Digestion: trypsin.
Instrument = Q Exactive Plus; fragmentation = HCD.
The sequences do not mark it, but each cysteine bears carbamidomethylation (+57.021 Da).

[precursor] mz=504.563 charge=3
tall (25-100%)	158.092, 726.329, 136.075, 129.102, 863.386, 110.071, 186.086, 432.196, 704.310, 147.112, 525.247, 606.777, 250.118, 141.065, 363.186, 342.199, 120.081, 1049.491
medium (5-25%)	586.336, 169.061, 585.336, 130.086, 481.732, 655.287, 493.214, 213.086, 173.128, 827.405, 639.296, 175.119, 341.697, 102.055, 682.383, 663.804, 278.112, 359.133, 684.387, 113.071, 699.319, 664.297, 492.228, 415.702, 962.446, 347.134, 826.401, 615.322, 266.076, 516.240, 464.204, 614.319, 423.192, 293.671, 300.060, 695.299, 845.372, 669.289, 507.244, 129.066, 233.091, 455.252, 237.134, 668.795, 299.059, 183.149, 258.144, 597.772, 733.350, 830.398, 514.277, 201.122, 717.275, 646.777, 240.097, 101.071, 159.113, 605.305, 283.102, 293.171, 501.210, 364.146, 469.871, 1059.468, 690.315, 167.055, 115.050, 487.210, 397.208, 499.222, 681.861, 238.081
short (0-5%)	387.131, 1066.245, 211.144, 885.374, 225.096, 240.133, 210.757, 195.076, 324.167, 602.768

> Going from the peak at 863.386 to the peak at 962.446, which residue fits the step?
A gap of 99.060 fits valine (V), residue mass 99.068.

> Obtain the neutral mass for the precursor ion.
The neutral mass is 1510.667 Da, from (m/z − 1.00728) × 3.

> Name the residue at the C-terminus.
K = lysine.

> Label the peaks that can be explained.
y(1) +K	147.112
y(3) +SE	363.186
y(4) +E	492.228
y(5) +F	639.296
y(6) +S	726.329
y(7) +H	863.386
y(7)²⁺	432.196
y(8) +V	962.446
y(8)²⁺	481.732
y(9) +S	1049.491
y(9)²⁺	525.247
y(10)²⁺ +Y	606.777
y(11)²⁺ +N	663.804
y(12)²⁺ +A	699.319
b(2) +NA	186.086
y(1)-H2O	129.102
y(1)-NH3	130.086
y(2)-H2O	258.144
y(7)-H2O	845.372
y(7)-H2O²⁺	423.192
y(9)-H2O²⁺	516.240
y(10)-H2O²⁺	597.772
y(11)-NH3²⁺	655.287
y(12)-H2O²⁺	690.315
b(2)-NH3	169.061
b(3)-NH3	283.102
a(2)	158.092
HS internal	225.096
VH internal	237.134
NY-CO internal	250.118
NY internal	278.112
SVH internal	324.167
SFE internal	364.146
HSFE internal	501.210
imm. E	102.055
imm. H	110.071
imm. F	120.081
imm. Y	136.075

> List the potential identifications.
1. NANYSVHSFESEK	99%
Apparently also in the isolation window: VRQETPDPPEALR, charge 3, m/z 503.27; its peaks: y(1) 175.119, y(5) 585.336, b(5) 614.319, y(6) 682.383, b(7) 826.401